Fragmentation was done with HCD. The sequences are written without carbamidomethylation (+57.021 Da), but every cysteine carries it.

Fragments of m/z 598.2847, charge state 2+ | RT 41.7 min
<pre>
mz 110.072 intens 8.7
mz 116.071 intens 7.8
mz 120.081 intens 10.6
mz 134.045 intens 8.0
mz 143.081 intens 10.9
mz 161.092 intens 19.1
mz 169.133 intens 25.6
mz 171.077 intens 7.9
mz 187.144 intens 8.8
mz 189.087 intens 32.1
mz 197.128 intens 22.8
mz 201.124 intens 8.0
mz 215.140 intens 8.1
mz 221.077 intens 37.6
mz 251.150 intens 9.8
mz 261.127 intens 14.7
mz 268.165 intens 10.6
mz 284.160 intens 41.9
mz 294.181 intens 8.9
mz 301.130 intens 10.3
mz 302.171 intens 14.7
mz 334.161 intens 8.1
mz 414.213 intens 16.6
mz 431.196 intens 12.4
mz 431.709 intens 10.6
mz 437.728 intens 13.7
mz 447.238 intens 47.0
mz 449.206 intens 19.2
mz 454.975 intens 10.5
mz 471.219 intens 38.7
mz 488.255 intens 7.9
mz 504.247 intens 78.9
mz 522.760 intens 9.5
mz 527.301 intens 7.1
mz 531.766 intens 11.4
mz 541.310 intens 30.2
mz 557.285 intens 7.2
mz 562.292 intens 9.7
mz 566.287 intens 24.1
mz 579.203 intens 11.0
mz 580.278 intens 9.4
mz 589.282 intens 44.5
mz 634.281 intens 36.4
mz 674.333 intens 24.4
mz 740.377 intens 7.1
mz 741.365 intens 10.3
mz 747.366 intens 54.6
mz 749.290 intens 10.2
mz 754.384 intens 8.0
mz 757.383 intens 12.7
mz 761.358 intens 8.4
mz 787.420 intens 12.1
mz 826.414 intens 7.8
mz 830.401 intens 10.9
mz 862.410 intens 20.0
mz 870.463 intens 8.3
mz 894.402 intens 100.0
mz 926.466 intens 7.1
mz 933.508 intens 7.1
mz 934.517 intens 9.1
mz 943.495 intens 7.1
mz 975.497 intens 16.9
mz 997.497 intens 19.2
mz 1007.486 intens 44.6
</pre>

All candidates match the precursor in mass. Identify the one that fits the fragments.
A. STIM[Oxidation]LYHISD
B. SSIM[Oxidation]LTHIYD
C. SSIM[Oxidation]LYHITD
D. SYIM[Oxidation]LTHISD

The answer is A, STIM[Oxidation]LYHISD. Number of matched b and y ions: 18 for A, 2 for B, 2 for C and 9 for D.

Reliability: confident
Ions assigned:
894.402 → y7
504.247 → y8^2+
747.366 → y6
1007.486 → y8
589.282 → precursor-H2O^2+
284.160 → b3-H2O
471.219 → y4
221.077 → y2
634.281 → y5
189.087 → b2
566.287 → precursor-CH4SO^2+
197.128 → TI-H2O internal
862.410 → b7
449.206 → b4
161.092 → a2
975.497 → b8
414.213 → LYH internal
261.127 → IM[Oxidation] internal
302.171 → b3
431.196 → b4-H2O
531.766 → b9^2+
830.401 → y7-CH4SO
431.709 → b7^2+
301.130 → YH internal
251.150 → HI internal
562.292 → b5
522.760 → b9-H2O^2+
187.144 → TI-CO internal
110.072 → Imm-H
215.140 → TI internal
334.161 → y3
201.124 → IS internal
134.045 → y1
171.077 → b2-H2O
488.255 → b8^2+
527.301 → LYHI internal